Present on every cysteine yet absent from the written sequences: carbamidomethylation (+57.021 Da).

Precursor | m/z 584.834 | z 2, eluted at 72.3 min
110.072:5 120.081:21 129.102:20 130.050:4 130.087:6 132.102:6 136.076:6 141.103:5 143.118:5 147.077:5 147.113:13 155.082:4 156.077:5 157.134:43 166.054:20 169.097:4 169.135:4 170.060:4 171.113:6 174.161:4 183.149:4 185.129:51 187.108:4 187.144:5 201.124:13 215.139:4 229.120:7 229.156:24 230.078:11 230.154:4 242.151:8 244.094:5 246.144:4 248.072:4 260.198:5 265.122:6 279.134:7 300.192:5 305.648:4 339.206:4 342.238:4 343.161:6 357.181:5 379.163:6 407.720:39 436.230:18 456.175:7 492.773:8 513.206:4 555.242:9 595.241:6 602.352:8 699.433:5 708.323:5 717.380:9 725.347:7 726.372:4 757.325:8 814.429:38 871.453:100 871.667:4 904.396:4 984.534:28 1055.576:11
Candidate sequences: {"LALGPDNEVLK": "high"}
Calculated mass: 1167.6499 Da
Source protein: Aspartate aminotransferase, mitochondrial (got2a, Q7SYK7)
Protein positions: 110-120
Observed mass: 1167.653 Da
Specificity: one end was not made by the enzyme
Order not shown by the fragments: N7-V9
Fragment annotation:
129.102  y1-18
130.087  y1-17
143.118  internal LG-28
147.113  y1
155.082  internal GP
157.134  a2
171.113  internal LG
185.129  b2
201.124  internal EV-28
229.120  internal EV
230.078  internal DN
242.151  internal ALG
244.094  internal NE
260.198  y2
339.206  internal ALGP
342.238  y3-17
343.161  internal NEV
407.720  y7^2+
436.230  y8^2+
456.175  internal PDNE
492.773  y9^2+
555.242  internal PDNEV
602.352  y5
717.380  y6
814.429  y7
871.453  y8
984.534  y9
1055.576  y10

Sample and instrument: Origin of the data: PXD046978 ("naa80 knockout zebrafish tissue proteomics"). organism=Danio rerio. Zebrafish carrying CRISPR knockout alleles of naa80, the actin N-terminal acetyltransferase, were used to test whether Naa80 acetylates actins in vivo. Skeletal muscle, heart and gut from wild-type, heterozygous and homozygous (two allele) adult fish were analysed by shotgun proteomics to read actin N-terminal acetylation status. Conditions of this sample: material: gut; genotype: wild type. The protease here was trypsin. The mass spectrometer used was Orbitrap Exploris 480, with HCD as the fragmentation method.